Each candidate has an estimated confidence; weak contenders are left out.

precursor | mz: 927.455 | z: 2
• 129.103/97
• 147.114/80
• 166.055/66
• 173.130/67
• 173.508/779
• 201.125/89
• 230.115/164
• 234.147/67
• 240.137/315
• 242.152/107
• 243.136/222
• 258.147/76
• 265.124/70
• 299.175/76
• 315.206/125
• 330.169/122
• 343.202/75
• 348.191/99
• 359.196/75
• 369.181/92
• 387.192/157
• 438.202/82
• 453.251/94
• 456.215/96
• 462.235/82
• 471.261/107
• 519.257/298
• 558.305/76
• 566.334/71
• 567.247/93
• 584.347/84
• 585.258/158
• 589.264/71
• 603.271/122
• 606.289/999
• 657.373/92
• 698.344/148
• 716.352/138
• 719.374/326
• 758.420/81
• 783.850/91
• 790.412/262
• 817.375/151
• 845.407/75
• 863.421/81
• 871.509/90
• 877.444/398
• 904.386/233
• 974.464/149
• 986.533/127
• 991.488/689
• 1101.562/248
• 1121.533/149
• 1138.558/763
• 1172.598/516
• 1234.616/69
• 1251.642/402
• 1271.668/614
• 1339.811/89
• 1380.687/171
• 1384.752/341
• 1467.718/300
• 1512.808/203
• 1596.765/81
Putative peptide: GSLESELFNSAISGNNSK
Reliability: 99%
Competing matches: nothing close
Monoisotopic mass: 1852.8803 Da | Explained intensity: 61% | Bond coverage: 15 of 17 | Observed mass: 1852.895 Da | Residues the ladder does not order: G1-L3
Labelled peaks:
y1-H2O+: 129.103
y1+: 147.114
internal SL-CO: 173.130
internal SL: 201.125
y2+: 234.147
b3-H2O+: 240.137
internal LE: 243.136
b3+: 258.147
internal SLE: 330.169
y3+: 348.191
a4+: 359.196
b4-H2O+: 369.181
b4+: 387.192
b5-H2O+: 456.215
y4+: 462.235
y5+: 519.257
b6-H2O+: 585.258
y6-NH3+: 589.264
b6+: 603.271
y6+: 606.289
b7-H2O+: 698.344
b7+: 716.352
y7+: 719.374
y8+: 790.412
b8-H2O+: 845.407
b8+: 863.421
y9+: 877.444
y10-NH3+: 974.464
y10+: 991.488
y11-NH3+: 1121.533
y11+: 1138.558
y12-NH3+: 1234.616
y12+: 1251.642
y13+: 1380.687
y14+: 1467.718
y15+: 1596.765

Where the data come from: Species: Saccharomyces cerevisiae. Protein digestion was performed with trypsin. The fragmentation method was HCD.